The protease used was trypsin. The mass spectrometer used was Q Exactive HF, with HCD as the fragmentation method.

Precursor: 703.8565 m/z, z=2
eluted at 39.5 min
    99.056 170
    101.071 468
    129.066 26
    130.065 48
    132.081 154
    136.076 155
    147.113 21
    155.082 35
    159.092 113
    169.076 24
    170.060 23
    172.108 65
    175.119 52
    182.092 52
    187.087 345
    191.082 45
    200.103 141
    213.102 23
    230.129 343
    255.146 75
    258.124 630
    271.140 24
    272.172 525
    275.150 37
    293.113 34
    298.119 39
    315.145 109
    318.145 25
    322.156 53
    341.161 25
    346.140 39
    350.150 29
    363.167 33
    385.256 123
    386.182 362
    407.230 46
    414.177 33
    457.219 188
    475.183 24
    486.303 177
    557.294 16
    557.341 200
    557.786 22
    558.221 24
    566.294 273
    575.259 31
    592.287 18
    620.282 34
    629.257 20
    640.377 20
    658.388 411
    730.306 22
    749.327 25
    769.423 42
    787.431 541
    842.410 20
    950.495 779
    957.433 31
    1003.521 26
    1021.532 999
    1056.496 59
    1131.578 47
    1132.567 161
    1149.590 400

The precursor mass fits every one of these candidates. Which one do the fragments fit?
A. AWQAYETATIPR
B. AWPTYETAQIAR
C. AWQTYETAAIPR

A: AWQAYETATIPR. b and y ions that find a matching peak: 15 for A, 3 for B and 7 for C.

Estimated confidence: confident, 99%
Matched peaks: immonium Q 101.071, immonium Y 136.076, immonium W 159.092, internal-QA-CO 172.108, y1 175.119, internal-QA 200.103, a2 230.129, y2-NH3 255.146, b2 258.124, y2 272.172, internal-YE 293.113, internal-WQ 315.145, internal-QAY 363.167, y3 385.256, b3 386.182, b4 457.219, y4 486.303, y5 557.341, y10-H2O 2+ 566.294, a5 592.287, b5 620.282, y6-H2O 640.377, y6 658.388, b6 749.327, y7-H2O 769.423, y7 787.431, y8 950.495, y9-H2O 1003.521, y9 1021.532, y10-H2O 1131.578, y10-NH3 1132.567, y10 1149.590